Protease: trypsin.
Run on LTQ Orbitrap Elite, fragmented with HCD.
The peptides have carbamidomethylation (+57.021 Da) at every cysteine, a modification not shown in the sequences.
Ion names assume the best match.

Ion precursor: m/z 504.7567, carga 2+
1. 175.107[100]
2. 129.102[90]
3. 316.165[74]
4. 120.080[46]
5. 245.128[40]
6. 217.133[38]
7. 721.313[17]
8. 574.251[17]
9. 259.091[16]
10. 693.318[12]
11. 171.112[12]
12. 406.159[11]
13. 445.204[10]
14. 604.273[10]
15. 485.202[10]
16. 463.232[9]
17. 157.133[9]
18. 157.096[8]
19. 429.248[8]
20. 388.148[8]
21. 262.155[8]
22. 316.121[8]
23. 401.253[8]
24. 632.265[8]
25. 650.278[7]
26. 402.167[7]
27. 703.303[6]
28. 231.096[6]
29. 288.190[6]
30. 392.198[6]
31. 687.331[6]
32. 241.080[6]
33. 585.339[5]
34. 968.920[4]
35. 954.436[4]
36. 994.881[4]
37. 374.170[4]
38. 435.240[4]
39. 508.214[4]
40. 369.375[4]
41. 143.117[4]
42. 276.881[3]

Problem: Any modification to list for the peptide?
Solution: The answer is no.

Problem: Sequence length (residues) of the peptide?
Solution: It has 9 residues.

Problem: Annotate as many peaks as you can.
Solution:
175.107	y2+ +GV
288.190	y3+ +L
259.091	b2+ +EE
406.159	b3+ +F
650.278	b5+ +PF
721.313	b6+ +A
157.096	y2-H2O+
241.080	b2-H2O+
388.148	b3-H2O+
485.202	b4-H2O+
632.265	b5-H2O+
703.303	b6-H2O+
231.096	a2+
693.318	a6+
316.165	internal PFA
374.170	internal EFP
392.198	internal FPF
429.248	internal PFAL
463.232	internal FPFA
120.080	imm(F)

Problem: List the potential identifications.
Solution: EEFPFALGV, confident, 99%

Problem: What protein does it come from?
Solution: Alpha-2-macroglobulin (A2M, P01023), residues 1337 to 1345.

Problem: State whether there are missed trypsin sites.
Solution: None.

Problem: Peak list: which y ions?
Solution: y2 and y3.

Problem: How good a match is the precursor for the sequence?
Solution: Using the theoretical m/z of 504.7555, one obtains an error of +2.4 ppm.